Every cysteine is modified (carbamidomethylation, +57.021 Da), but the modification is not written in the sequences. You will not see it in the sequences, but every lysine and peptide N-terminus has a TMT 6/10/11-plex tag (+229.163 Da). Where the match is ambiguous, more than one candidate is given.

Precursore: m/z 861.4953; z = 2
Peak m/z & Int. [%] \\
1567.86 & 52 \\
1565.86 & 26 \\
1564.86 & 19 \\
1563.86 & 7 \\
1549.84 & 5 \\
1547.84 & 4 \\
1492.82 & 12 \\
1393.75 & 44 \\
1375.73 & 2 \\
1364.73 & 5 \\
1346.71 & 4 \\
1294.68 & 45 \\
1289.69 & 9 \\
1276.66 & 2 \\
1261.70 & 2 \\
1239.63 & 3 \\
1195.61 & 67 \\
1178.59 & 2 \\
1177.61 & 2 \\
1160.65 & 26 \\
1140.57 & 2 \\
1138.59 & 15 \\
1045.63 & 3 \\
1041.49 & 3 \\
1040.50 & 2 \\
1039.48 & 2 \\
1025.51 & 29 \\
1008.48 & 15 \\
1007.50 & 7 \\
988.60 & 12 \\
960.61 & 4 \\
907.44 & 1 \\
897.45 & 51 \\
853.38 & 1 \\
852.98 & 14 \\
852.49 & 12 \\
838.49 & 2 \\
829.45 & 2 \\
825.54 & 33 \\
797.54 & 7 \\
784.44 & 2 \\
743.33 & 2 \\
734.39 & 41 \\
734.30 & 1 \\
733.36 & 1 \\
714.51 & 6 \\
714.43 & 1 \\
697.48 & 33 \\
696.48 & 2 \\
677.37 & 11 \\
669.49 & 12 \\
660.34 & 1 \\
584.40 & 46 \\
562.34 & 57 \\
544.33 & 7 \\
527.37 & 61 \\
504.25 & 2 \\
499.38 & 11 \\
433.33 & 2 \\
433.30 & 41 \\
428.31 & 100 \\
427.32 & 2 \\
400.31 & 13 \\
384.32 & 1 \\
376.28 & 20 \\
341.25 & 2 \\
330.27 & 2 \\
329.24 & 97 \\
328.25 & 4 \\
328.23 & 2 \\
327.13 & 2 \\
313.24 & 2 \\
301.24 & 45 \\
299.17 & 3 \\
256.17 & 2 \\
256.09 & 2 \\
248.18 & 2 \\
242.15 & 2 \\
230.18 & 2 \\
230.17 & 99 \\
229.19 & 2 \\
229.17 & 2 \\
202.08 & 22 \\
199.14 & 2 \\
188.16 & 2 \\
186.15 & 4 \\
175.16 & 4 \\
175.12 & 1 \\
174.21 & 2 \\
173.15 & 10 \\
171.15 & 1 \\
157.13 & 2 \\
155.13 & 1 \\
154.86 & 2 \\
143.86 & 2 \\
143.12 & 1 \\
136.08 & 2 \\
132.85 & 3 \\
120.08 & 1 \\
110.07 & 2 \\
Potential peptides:
1. VVVGLQYGDEGK [0.99]
Mods: only the fixed ones
Theoretical neutral mass: 1720.9765 Da
Error: -0.3 ppm
Explained intensity: 81%
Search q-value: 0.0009
Identified fragments: imm(Y) at 136.08, internal-VV-CO at 171.15, internal-VV at 199.14, tag ion at 230.17, internal-LQ at 242.15, internal-VVG at 256.17, internal-GLQ at 299.17, a_1 at 301.24, b_1 at 329.24, y_1 at 376.28, a_2 at 400.31, b_2 at 428.31, y_2 at 433.30, a_3 at 499.38, y_7-H2O^2 at 504.25, b_3 at 527.37, y_3-H2O at 544.33, y_3 at 562.34, b_4 at 584.40, y_4-NH3 at 660.34, a_5 at 669.49, y_4 at 677.37, b_5 at 697.48, y_5 at 734.39, a_6 at 797.54, b_6 at 825.54, parent-H2O^2 at 852.49, parent-NH3^2 at 852.98, y_6 at 897.45, a_7 at 960.61, b_7 at 988.60, y_7-H2O at 1007.50, y_7-NH3 at 1008.48, y_7 at 1025.51, b_8 at 1045.63, y_8 at 1138.59, b_9 at 1160.65, y_9-H2O at 1177.61, y_9-NH3 at 1178.59, y_9 at 1195.61, a_10 at 1261.70, y_10-H2O at 1276.66, b_10 at 1289.69, y_10 at 1294.68, b_11 at 1346.71, y_11 at 1393.75

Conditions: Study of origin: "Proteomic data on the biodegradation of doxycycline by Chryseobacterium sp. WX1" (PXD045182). Source organism: Chryseobacterium sp. P567. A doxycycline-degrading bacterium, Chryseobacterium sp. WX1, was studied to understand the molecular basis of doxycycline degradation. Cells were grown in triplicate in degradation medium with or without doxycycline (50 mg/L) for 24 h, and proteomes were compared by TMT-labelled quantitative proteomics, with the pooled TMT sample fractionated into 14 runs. Conditions of this sample: strain: WX1; material: cells; time: 24 h; medium: doxycycline degradation medium. Enzymatic digestion was performed using trypsin. Measured on Orbitrap Exploris 480 (HCD).